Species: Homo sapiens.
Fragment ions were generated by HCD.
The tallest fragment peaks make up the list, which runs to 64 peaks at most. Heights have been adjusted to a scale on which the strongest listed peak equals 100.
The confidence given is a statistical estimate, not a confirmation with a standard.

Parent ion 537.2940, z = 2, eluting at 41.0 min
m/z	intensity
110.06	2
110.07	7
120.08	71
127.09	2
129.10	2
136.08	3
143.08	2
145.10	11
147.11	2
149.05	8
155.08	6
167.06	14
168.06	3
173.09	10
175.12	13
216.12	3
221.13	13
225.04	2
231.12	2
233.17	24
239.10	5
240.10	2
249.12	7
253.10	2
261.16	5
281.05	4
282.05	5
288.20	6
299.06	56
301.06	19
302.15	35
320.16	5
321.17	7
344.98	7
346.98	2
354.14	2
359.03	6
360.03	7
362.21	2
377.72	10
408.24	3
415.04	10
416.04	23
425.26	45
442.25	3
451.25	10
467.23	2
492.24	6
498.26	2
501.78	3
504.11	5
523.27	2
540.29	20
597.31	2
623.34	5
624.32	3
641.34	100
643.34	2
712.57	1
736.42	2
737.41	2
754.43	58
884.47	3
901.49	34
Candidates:
1. ATFITDHIR (0.99)
Precursor mass error: +6.4 ppm; Matched intensity: 72%; Backbone bonds with an ion: 8 of 8; From protein: S-formylglutathione hydrolase (ESD, P10768); Position in protein: 266-274; Organism: Homo sapiens; Measured neutral mass: 1072.573 Da
Identified fragments: imm. H 110.07 | imm. F 120.08 | a2 145.10 | b2-H2O 155.08 | b2 173.09 | y1 175.12 | TF-CO internal 221.13 | TF-H2O internal 231.12 | FI-CO internal 233.17 | TF internal 249.12 | DH internal 253.10 | FI internal 261.16 | y2 288.20 | b3-H2O 302.15 | b3 320.16 | y5^2 321.17 | TDH internal 354.14 | TFI internal 362.21 | y6^2 377.72 | y3-NH3 408.24 | y3 425.26 | y7-H2O^2 442.25 | y7^2 451.25 | ITDH internal 467.23 | y8^2 501.78 | y4-NH3 523.27 | y4 540.29 | y5-H2O 623.34 | y5-NH3 624.32 | y5 641.34 | y6-H2O 736.42 | y6-NH3 737.41 | y6 754.43 | y7-NH3 884.47 | y7 901.49